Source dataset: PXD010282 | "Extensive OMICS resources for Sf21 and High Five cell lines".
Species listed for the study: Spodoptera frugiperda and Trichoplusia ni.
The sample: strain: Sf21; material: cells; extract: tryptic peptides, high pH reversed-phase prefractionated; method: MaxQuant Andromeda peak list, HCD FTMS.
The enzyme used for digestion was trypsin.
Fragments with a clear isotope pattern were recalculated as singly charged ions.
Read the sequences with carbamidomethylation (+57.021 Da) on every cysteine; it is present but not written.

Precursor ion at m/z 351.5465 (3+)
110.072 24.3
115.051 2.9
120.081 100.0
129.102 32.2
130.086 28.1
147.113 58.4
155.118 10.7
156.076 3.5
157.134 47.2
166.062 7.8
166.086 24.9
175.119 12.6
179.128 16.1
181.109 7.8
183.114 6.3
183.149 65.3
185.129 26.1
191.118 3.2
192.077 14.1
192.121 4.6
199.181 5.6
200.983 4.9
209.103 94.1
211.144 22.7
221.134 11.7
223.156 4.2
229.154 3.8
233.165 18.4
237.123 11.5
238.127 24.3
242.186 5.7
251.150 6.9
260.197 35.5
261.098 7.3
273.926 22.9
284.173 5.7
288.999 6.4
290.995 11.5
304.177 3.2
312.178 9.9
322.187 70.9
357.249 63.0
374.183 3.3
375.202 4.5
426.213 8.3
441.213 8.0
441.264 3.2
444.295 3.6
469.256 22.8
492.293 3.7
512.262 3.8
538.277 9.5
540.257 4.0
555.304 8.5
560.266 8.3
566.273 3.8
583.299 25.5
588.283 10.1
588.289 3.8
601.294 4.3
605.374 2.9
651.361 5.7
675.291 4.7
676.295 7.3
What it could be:
1) AHIFNIPLK [uncertain]
2) AHIFNIPIK [uncertain]
Mass alone cannot separate the I and L versions.
Observed mass: 1051.618 Da
Peaks accounted for, taking the likeliest candidate: H immonium = 110.072 | F immonium = 120.081 | y1-H2O = 129.102 | y1-NH3 = 130.086 | y1 = 147.113 | y3++ = 179.128 | a2 = 181.109 | internal IP-CO = 183.149 | b2 = 209.103 | internal IP = 211.144 | internal HI-CO = 223.156 | y2-H2O = 242.186 | internal HI = 251.150 | y2 = 260.197 | b3-H2O = 304.177 | b3 = 322.187 | y3 = 357.249 | internal IFN = 375.202 | a4 = 441.264 | b4 = 469.256 | internal HIFN = 512.262 | a5 = 555.304 | b5-NH3 = 566.273 | b5 = 583.299